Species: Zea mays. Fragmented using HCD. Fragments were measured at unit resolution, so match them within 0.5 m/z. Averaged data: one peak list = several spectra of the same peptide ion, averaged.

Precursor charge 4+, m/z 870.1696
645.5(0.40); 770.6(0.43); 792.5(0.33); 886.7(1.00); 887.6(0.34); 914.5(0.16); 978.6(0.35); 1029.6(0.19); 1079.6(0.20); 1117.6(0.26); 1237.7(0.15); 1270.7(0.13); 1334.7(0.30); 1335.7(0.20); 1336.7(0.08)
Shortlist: {"LHSFC[Carbamidomethyl]QSTGVHLTAYSPLGSPGTTWM[Oxidation]N[Deamidated]GNVLK": 0.70, "LHSFC[Carbamidomethyl]QSTGVHLTAYSPLGSPGTTWM[Oxidation]NGN[Deamidated]VLK": 0.15, "LHSFC[Carbamidomethyl]QSTGVHLTAYSPLGSPGTTW[Oxidation]MN[Deamidated]GNVLK": 0.05}
Fragment matches (top candidate): b16-H2O²⁺ = 886.7; b14²⁺ = 770.6; y6 = 645.5; y8 = 978.6; y7 = 792.5; y12 = 1334.7; b10 = 1117.6; y12 isotope = 1335.7; y9 = 1079.6; y11 = 1237.7